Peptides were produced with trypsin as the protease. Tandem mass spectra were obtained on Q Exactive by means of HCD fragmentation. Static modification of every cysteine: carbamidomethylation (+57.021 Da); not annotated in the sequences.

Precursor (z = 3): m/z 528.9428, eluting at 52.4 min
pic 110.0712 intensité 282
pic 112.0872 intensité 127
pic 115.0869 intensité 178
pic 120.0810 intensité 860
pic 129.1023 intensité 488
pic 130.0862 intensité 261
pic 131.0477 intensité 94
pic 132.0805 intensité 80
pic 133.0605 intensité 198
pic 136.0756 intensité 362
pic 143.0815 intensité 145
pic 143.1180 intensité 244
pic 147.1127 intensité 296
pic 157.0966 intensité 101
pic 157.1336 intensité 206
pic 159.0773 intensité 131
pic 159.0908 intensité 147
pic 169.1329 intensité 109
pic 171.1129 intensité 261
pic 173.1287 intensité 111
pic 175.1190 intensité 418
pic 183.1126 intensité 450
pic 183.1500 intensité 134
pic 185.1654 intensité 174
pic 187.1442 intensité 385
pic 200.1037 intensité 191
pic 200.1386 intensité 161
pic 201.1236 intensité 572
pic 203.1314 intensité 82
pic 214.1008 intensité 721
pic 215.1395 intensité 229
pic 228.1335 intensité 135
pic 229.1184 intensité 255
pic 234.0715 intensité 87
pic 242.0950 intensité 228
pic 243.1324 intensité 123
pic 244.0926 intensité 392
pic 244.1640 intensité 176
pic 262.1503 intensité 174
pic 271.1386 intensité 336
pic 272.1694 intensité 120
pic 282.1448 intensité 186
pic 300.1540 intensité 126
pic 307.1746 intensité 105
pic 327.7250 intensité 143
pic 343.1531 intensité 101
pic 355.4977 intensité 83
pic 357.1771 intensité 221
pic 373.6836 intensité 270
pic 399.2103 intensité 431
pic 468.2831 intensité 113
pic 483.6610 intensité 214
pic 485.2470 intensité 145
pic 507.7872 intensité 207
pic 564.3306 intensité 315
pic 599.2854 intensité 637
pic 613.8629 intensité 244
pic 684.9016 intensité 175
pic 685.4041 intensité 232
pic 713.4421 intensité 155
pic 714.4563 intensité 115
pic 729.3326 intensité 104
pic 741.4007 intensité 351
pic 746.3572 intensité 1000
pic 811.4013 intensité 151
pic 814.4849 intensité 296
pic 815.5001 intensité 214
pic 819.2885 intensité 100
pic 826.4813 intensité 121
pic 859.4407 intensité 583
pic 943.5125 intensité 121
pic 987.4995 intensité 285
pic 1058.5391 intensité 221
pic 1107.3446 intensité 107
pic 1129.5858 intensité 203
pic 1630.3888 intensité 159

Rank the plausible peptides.
LDQVAAQLFAEHSR
Confidence: near certain

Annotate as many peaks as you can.
110.0712 -> H immonium, 112.0872 -> R-NH3 immonium, 120.0810 -> F immonium, 175.1190 -> y1, 201.1236 -> a2, 229.1184 -> b2, 262.1503 -> y2, 271.1386 -> internal AAQ, 357.1771 -> b3, 373.6836 -> y6++, 399.2103 -> y3, 485.2470 -> y8-H2O++, 599.2854 -> y5, 729.3326 -> y6-NH3, 746.3572 -> y6, 859.4407 -> y7, 987.4995 -> y8, 1058.5391 -> y9, 1129.5858 -> y10

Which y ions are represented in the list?
y1, y2, y3, y5, y6, y7, y8, y9 and y10.

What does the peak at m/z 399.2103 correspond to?
m/z 399.2103 represents y3, namely the last 3 residues (HSR), charge 1+.

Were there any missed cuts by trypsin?
Missed cleavages: none.

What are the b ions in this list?
b2 and b3.